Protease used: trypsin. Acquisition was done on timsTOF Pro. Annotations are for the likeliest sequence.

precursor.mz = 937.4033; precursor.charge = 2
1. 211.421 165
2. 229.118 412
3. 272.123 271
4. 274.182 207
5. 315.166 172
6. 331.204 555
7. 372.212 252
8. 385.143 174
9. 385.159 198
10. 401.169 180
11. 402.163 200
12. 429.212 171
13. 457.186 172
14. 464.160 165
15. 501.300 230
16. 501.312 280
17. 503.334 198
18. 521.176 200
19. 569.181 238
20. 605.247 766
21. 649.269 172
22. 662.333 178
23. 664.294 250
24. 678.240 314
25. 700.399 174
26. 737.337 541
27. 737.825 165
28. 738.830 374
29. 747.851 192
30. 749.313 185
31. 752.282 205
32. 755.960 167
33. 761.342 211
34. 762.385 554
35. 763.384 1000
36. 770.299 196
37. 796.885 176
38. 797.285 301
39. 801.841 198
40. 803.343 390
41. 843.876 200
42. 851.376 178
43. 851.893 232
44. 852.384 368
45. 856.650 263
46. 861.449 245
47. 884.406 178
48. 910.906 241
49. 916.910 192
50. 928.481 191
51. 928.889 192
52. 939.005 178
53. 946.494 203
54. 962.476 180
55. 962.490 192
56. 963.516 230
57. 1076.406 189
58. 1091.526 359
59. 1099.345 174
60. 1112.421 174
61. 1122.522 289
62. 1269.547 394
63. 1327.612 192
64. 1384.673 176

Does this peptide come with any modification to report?
Yes. Reportable: carbamylation on the N-terminus, oxidation on M6, carbamidomethylation on C7 and carbamidomethylation on C11.

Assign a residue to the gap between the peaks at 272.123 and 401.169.
The spacing comes out at 129.046. That corresponds to glutamate (E), residue mass 129.043.

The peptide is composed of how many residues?
16 residues long.

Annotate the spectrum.
y2 +VR (274.18), y3 +G (331.20), y5 +GI (501.31), y7 +TC[Carbamidomethyl] (762.39), y8 +V (861.45), y9 +T (962.49), y10 +C[Carbamidomethyl] (1122.52), y11 +M[Oxidation] (1269.55), y13++ +FG (737.34), y14++ +E (801.84), y15++ +V (851.38), b2 +[Carbamyl]-EV (272.12), b3 +E (401.17), b5 +FG (605.25), b6 +M[Oxidation] (752.28), b9 +C[Carbamidomethyl]TV (1112.42), prec-NH3++ (928.89)

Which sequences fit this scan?
1) [Carbamyl]-EVEFGM[Oxidation]C[Carbamidomethyl]TVTC[Carbamidomethyl]GIGVR [good, 90%]

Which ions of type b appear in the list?
b2, b3, b5, b6 and b9.

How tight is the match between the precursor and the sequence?
Error in ppm: -13.2 (calculated m/z 937.4157).